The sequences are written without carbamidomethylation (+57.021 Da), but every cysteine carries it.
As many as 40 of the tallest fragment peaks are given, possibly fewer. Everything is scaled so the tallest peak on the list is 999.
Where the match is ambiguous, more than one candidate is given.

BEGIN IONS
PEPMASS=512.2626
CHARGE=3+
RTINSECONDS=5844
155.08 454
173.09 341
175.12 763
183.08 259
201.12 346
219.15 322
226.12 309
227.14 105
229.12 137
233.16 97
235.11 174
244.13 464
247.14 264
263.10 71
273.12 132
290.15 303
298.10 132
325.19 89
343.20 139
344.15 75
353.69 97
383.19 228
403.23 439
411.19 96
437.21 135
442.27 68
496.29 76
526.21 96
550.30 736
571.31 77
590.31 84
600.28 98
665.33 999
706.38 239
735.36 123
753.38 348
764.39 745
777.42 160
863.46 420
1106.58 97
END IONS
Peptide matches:
- EADIDKVVDFIDR 99%
Modifications: none
Molecular formula: C67H107N17O24
Calculated monoisotopic mass: 1533.7675 Da
Cleavages seen: 9 of 12
Source protein: Serine hydroxymethyltransferase (692975, Q2F5L3)
Protein's organism: Bombyx mori
Neutral mass: 1533.766 Da
Identified fragments: y1 175.12; y2 290.15; y3 403.23; y4 550.30; y5 665.33; y6 764.39; y7 863.46; y8²⁺ 496.29; y9 1106.58; y2-NH3 273.12; b2-H2O 183.08; b3-H2O 298.10; b4-H2O 411.19; b5-H2O 526.21; b7-H2O 753.38; a2 173.09; internal-DI-CO 201.12; internal-DI 229.12; internal-DF-CO 235.11; internal-DK 244.13; internal-DF 263.10; internal-DKV 343.20; internal-DID 344.15; internal-DKVV 442.27

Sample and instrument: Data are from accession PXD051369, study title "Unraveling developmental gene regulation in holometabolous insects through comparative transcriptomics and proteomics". The specimen is from Bombyx mori. Conditions of this sample: material: whole animal; time: egg, freshly laid (white); stage: egg. Proteolysis: trypsin. Mass spectrometer Orbitrap Exploris 480, fragmentation HCD.